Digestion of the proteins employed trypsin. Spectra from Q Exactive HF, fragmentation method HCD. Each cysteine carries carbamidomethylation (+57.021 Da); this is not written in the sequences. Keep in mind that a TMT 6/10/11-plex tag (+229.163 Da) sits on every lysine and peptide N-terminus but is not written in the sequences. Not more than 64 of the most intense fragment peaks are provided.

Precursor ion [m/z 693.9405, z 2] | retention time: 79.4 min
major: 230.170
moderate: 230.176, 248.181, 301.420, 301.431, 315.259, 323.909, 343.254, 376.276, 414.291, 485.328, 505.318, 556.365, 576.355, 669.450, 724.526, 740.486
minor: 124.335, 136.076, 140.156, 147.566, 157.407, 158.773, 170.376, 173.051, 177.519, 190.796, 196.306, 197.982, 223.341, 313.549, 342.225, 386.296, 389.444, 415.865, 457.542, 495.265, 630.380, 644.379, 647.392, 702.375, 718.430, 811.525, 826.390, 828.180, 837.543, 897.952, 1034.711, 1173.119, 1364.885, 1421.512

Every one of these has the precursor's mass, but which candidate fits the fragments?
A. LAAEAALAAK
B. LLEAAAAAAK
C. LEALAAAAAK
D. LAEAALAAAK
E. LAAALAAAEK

It's E: LAAALAAAEK. Match counts for b and y ions: 4 for A, 2 for B, 2 for C, 3 for D and 12 for E.

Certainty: almost certain
Interpreted peaks: tag ion 230.17, a1 315.26, b1 343.25, y1 376.28, a2 386.30, b2 414.29, b3 485.33, y2 505.32, b4 556.37, y3 576.36, y4 647.39, b5 669.45, y5 718.43, b6 740.49, b7 811.53